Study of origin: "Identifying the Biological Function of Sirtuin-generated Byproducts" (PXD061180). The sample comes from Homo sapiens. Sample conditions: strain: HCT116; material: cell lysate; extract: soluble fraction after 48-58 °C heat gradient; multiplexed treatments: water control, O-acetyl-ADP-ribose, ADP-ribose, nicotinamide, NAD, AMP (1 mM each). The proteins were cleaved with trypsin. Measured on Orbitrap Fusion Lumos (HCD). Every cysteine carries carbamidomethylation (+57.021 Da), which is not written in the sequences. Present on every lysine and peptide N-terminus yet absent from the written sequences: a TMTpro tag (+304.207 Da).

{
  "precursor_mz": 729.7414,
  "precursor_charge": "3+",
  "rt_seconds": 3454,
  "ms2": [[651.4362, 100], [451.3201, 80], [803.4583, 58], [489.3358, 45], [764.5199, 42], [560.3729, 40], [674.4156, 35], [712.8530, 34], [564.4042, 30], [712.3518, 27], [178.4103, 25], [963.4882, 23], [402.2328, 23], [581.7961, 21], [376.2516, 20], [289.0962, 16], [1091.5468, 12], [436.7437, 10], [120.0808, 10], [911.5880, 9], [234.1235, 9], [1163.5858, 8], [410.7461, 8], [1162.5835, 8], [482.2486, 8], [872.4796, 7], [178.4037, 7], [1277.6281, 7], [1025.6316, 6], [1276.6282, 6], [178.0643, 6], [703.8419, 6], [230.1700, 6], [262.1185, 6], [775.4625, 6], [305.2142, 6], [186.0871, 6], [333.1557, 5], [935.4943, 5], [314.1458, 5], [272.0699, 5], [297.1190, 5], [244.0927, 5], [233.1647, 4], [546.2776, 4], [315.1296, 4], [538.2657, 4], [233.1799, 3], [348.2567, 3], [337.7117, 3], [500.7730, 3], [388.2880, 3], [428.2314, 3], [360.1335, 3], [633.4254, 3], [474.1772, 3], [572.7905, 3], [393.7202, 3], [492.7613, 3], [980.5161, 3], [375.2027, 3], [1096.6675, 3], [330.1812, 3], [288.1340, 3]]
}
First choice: AIANECQANFISIK (confidence 0.99)
Modified residues: only the fixed ones; Formula: C84[13C]14H161N21[15N]4O28S; Monoisotopic mass: 2186.2015 Da; Explained intensity: 73%; Bond coverage: 13 of 13; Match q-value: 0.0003; Protein's organism: Homo sapiens; Neutral mass: 2186.202 Da; Stretches of unproven order: none
Explained peaks: 120.0808 Imm-F, 186.0871 int AN, 234.1235 int NF-CO, 244.0927 int NE, 262.1185 int NF, 289.0962 int CQ, 297.1190 int ANE-H2O, 305.2142 whole tag, 314.1458 int QAN, 315.1296 int ANE, 333.1557 int ANF, 348.2567 a(1), 360.1335 int CQA, 375.2027 int NFI, 376.2516 b(1), 451.3201 y(1), 474.1772 int CQAN, 489.3358 b(2), 560.3729 b(3), 564.4042 y(2), 633.4254 y(3)-H2O, 651.4362 y(3), 674.4156 b(4), 764.5199 y(4), 775.4625 a(5), 803.4583 b(5), 911.5880 y(5), 935.4943 a(6), 963.4882 b(6), 1025.6316 y(6), 1091.5468 b(7), 1096.6675 y(7), 1162.5835 b(8), 1163.5858 b(8) 13C, 1276.6282 b(9), 1277.6281 b(9) 13C